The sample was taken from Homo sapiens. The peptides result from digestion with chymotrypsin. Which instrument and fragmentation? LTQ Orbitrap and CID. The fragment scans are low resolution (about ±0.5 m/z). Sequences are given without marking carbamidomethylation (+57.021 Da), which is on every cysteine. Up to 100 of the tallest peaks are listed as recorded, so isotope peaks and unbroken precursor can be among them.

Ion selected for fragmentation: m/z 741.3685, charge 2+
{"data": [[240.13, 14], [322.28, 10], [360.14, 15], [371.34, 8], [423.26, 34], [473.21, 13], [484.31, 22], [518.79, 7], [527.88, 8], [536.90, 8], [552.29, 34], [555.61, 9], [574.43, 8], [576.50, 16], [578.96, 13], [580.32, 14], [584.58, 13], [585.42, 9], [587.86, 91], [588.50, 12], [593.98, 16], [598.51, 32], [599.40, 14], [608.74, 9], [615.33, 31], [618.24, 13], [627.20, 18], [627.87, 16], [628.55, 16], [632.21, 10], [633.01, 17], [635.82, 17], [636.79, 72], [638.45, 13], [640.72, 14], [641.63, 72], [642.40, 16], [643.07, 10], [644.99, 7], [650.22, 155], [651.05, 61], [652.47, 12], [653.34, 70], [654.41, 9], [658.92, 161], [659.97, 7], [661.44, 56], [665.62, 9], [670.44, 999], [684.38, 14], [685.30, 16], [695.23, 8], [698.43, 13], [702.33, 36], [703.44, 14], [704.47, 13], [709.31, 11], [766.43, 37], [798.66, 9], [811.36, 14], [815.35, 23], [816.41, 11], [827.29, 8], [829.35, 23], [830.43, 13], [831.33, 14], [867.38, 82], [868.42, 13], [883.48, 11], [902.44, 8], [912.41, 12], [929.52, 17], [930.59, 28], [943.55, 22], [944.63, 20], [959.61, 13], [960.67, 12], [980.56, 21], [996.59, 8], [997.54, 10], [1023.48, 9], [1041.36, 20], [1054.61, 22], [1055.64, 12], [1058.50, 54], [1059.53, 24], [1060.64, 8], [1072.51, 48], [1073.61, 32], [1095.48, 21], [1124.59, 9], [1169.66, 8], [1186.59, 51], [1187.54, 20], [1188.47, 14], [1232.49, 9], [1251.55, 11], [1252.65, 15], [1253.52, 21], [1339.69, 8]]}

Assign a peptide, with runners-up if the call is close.
AAPM[Oxidation]DITLTETRF (0.99)

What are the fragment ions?
670.44,y11++
658.92,b12++
650.22,b12-H2O++ or b12-NH3++
867.38,y7+
653.34,y5+
661.44,y11-H2O++
766.43,y6+
423.26,y3+
552.29,y4+
615.33,b6+
930.59,b9+
1059.53,b10+
829.35,b8+
484.31,b5-H2O+
980.56,y8+
1095.48,y9+
868.42,y7+ isotope
830.43,b8+ isotope
654.41,y5+ isotope
1060.64,b10+ isotope

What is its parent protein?
C4b-binding protein alpha chain (C4BPA, P04003), residues 59 to 71.

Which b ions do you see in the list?
b6, b8, b9, b10 and b12.

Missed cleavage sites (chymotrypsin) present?
No cut occurred after L8, so the count is 1.

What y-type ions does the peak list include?
y3, y4, y5, y6, y7, y8, y9 and y11.